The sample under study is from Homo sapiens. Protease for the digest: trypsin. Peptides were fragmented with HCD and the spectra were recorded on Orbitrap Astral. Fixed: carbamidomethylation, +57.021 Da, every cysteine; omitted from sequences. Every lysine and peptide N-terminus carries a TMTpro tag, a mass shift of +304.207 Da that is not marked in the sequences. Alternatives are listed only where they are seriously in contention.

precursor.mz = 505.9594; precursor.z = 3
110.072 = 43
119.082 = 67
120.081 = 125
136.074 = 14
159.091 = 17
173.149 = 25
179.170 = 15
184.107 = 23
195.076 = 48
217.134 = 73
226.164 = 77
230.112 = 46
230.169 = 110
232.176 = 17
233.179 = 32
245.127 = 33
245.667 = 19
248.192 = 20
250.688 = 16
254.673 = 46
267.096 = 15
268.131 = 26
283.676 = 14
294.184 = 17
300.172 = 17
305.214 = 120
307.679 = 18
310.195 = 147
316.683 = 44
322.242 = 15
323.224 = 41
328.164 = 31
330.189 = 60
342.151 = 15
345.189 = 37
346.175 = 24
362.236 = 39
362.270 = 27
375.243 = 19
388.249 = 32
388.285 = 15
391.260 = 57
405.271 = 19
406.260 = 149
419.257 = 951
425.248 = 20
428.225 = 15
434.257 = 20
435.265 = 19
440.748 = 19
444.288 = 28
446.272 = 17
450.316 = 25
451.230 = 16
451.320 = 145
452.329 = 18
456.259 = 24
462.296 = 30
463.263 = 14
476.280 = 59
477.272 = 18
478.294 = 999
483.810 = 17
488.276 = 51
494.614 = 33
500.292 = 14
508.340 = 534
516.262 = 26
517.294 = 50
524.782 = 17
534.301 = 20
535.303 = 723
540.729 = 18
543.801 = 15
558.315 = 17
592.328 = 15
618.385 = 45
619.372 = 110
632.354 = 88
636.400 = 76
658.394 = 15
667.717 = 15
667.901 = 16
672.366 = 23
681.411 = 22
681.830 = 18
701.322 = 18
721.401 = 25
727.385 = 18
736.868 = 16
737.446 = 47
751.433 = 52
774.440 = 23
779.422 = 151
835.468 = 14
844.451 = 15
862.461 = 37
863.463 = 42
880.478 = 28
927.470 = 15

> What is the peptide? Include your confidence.
TEPFTQGK
Confidence: 0.99

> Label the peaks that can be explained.
120.081  F immonium
226.164  y_1^2+
254.673  y_2^2+
305.214  tag ion
328.164  internal PFT-H2O
346.175  internal PFT
406.260  b_1
451.320  y_1
508.340  y_2
517.294  b_2-H2O
535.303  b_2
618.385  y_3-H2O
619.372  y_3-NH3
632.354  b_3
636.400  y_3
737.446  y_4
751.433  a_4
779.422  b_4
862.461  b_5-H2O
880.478  b_5

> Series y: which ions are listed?
y1, y2, y3 and y4.

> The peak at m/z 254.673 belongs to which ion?
What appears at m/z 254.673 is y_2^2+, namely the last 2 residues (GK), charge 2+.